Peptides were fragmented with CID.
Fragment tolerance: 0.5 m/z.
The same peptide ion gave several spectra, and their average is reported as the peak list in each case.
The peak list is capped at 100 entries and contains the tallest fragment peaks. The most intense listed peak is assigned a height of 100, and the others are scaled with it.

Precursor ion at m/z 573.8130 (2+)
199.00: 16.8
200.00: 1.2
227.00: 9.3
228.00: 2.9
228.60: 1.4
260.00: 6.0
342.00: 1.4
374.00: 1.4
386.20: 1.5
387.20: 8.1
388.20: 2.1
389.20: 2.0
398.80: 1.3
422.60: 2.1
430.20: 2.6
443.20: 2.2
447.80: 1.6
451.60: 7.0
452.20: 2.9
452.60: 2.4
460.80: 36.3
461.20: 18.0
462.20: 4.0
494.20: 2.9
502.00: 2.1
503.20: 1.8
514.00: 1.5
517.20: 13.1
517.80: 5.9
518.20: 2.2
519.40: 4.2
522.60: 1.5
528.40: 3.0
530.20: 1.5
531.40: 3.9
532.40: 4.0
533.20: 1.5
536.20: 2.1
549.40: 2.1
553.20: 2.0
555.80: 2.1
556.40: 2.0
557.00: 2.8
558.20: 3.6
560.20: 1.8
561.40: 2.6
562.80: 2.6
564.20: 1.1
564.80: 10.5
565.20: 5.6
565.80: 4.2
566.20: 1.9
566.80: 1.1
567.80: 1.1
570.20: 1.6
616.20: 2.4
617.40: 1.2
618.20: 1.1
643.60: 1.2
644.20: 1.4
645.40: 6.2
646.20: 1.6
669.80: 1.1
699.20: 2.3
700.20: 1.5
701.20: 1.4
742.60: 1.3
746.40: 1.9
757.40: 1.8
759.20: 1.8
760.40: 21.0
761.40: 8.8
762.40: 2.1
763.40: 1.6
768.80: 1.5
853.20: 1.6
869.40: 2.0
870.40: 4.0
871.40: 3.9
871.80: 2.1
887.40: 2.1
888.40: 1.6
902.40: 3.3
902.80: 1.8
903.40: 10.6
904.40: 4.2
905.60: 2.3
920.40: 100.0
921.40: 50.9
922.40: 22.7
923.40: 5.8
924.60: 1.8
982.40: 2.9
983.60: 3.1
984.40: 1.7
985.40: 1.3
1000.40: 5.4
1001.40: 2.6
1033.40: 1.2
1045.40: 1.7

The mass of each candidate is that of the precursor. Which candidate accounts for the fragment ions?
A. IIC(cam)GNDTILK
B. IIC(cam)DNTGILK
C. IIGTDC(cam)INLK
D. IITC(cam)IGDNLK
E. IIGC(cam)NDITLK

Candidate B: IIC(cam)DNTGILK. Tally of matched b and y ions: 11 for A, 15 for B, 10 for C, 9 for D and 9 for E.

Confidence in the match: secure, 99%
Explained peaks: 199.00 a(2) | 227.00 b(2) | 387.20 b(3) | 388.20 b(3) 13C | 430.20 y(4) | 460.80 y(8)++ | 517.20 y(9)++ | 531.40 y(5) | 564.80 p-H2O++ | 616.20 b(5) | 645.40 y(6) | 699.20 b(6)-H2O | 760.40 y(7) | 761.40 y(7) 13C | 869.40 b(8)-H2O | 870.40 b(8)-NH3 | 887.40 b(8) | 902.40 y(8)-H2O | 903.40 y(8)-NH3 | 904.40 y(8)-NH3 13C | 920.40 y(8) | 921.40 y(8) 13C | 982.40 b(9)-H2O | 1000.40 b(9) | 1001.40 b(9) 13C